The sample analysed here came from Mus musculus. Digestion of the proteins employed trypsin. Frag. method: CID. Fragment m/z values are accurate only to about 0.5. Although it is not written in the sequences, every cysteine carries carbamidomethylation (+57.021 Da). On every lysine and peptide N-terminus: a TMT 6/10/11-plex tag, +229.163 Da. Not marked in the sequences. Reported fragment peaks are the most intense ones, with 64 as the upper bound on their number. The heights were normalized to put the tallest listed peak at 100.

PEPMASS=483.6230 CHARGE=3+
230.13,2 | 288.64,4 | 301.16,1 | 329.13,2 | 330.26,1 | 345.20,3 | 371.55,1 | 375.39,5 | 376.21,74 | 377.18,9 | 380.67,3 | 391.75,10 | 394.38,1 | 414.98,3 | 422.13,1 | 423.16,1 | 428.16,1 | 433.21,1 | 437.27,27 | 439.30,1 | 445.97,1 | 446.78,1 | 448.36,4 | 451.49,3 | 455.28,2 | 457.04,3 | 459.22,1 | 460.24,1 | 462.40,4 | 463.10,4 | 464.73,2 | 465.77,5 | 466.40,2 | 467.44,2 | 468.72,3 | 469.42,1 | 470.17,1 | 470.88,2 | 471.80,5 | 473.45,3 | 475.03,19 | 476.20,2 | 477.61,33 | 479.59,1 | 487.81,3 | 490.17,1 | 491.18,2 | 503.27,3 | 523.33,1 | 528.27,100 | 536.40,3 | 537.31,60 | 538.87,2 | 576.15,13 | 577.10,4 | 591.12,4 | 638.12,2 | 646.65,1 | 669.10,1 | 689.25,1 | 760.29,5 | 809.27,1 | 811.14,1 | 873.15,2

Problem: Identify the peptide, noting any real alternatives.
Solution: ATTPCITVK
Conf.: 99%
Alternative assignments: nothing close

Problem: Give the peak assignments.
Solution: y3^2+ 288.64; y4^2+ 345.20; y1 376.21; y1 iso1 377.18; b5^2+ 380.67; b6^2+ 437.27; y2 or a3 475.03; precursor-H2O^3+ 477.61; b7^2+ 487.81; b3 503.27; b8-H2O^2+ 528.27; b8^2+ 537.31; y3 576.15; y3 iso1 577.10; b5 760.29

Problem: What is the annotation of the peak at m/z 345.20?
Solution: At m/z 345.20: y4^2+, corresponding to the last 4 residues (ITVK), charge 2+.